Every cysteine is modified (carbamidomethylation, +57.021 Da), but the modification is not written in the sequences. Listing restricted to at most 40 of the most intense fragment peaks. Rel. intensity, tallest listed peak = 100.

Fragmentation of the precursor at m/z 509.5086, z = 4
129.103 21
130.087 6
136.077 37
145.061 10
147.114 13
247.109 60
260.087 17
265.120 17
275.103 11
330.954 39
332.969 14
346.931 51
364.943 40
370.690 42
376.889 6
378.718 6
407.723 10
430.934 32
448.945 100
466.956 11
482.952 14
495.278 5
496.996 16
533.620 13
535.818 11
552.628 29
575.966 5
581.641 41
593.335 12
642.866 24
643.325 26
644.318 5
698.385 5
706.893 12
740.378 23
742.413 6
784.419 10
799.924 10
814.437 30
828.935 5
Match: EYSGDAQVDKKPENDIVK
Confidence: almost certain
Chemical formula: C87H139N23O33
Error: +7.2 ppm
Intensity explained: 39%
Bonds covered: 10 of 17
Precursor neutral mass: 2034.005 Da
Order taken from the database: E1-Y2, P12-V17
Fragment matches:
| m/z | ion |
|---|---|
| 129.103 | y1-H2O |
| 130.087 | y1-NH3 |
| 136.077 | imm Y |
| 147.114 | y1 |
| 260.087 | int. SGD |
| 265.120 | a2 |
| 275.103 | b2-H2O |
| 407.723 | y7++ |
| 495.278 | y13+++ |
| 533.620 | y14+++ |
| 535.818 | y9++ |
| 552.628 | y15+++ |
| 581.641 | y16+++ |
| 593.335 | y10++ |
| 642.866 | y11++ |
| 698.385 | y12-NH3++ |
| 706.893 | y12++ |
| 742.413 | y13++ |
| 799.924 | y14++ |
| 814.437 | y7 |

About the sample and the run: The sample is from Homo sapiens. The proteins were cleaved with trypsin. Fragmentation by HCD.